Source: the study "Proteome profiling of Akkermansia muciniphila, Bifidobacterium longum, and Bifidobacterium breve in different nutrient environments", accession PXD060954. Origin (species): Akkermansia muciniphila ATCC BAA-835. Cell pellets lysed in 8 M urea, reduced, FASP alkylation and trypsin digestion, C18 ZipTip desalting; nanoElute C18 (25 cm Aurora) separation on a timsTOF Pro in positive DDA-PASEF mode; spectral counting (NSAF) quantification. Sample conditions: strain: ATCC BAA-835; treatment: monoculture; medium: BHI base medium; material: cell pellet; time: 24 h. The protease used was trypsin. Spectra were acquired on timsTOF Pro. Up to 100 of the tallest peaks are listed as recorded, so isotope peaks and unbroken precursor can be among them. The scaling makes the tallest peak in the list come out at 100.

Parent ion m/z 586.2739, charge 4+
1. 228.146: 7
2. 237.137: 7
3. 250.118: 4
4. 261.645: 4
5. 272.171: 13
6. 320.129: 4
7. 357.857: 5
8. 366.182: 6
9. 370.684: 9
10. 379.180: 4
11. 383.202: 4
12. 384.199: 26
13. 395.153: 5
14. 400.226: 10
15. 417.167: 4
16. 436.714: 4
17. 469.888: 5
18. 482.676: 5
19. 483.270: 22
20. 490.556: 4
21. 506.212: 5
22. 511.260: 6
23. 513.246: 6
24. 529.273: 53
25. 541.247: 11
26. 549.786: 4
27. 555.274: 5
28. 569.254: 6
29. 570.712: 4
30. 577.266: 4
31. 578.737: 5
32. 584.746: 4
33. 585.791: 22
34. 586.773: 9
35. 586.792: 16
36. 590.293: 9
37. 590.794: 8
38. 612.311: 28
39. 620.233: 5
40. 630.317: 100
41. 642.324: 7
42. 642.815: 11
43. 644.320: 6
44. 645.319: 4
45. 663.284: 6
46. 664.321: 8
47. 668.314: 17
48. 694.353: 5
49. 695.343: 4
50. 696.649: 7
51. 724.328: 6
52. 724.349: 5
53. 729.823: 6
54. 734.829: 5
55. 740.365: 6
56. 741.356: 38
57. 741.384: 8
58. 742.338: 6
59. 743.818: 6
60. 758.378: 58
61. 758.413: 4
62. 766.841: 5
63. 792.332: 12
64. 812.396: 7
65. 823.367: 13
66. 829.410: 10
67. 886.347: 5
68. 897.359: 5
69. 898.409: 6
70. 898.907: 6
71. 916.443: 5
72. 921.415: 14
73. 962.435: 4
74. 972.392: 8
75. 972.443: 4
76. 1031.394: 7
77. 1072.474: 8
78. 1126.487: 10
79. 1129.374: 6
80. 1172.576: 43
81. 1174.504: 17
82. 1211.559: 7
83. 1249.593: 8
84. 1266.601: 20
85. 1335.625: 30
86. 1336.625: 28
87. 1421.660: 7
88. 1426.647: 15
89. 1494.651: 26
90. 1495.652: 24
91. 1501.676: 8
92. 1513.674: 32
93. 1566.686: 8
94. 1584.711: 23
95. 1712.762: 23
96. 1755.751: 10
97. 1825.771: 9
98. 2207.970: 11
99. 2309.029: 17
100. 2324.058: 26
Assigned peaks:
y2+ +PR: 272.17
y3+ +Q: 400.23
y4+ +E: 529.27
y5+ +T: 630.32
y6+ +Q: 758.38
y7+ +A: 829.41
y8+ +S: 916.44
b2+ +VH: 237.14
b3+ +F: 384.20
b4+ +V: 483.27
b5+ +E: 612.31
b10++: 590.29
b11+ +S: 1266.60
b12+ +C(+57.02): 1426.65
b13+ +S: 1513.67
b14+ +A: 1584.71
b15+ +Q: 1712.76
y3-NH3+: 383.20
y4-H2O+: 511.26
y6-H2O+: 740.37
y6-NH3+: 741.36
y6-H2O++: 370.68
y7-NH3+: 812.40
y16-H2O++: 921.42
b11-NH3+: 1249.59
b14-H2O+: 1566.69
b16-H2O++: 898.41
int. HFVE: 513.25
b10++ isotope: 590.79
b16-H2O++ isotope: 898.91
First choice: VHFVEPGRPC(+57.02)SC(+57.02)SAQTEQPR
Conf.: secure
Mods: carbamidomethylation on C10 and carbamidomethylation on C12
Chemical formula: C97H152N32O32S2
Calculated mass: 2341.0692 Da
Intensity explained: 48%
Backbone bonds with an ion: 13 of 19
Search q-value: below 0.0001
Taxon: Akkermansia muciniphila
Precursor neutral mass: 2341.066 Da